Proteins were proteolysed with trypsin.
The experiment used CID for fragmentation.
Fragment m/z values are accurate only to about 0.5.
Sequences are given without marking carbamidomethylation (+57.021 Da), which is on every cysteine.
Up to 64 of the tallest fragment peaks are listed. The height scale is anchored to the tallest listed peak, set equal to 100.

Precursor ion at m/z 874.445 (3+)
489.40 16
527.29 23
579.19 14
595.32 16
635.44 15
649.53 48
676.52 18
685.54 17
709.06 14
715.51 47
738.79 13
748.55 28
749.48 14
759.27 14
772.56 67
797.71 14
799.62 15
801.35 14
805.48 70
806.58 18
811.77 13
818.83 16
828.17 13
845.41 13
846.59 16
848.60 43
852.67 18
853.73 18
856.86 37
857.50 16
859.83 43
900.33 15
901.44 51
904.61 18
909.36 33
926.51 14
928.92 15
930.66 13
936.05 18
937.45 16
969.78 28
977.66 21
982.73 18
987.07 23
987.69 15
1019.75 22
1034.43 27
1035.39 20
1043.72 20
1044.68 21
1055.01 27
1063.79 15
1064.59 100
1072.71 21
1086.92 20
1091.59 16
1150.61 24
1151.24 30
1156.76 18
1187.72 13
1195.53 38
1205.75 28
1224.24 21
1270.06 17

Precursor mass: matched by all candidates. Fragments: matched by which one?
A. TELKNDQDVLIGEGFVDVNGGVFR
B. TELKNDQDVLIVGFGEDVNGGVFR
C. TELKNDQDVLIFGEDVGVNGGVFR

Option C. Compare the matched b and y ions: 13 for A, 13 for B and 20 for C.

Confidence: confident, 99%
Identified fragments: 649.53 y6, 748.55 y7, 805.48 y8, 904.61 y9, 1019.75 y10, 1205.75 y12, 1043.72 b9, 1156.76 b10, 579.19 b10^2, 635.44 b11^2, 709.06 b12^2, 859.83 b15^2, 909.36 b16^2, 987.07 b18^2, 1072.71 b20^2, 1150.61 b22^2, 1224.24 b23^2, 926.51 b8-H2O, 749.48 y7 M+1, 806.58 y8 M+1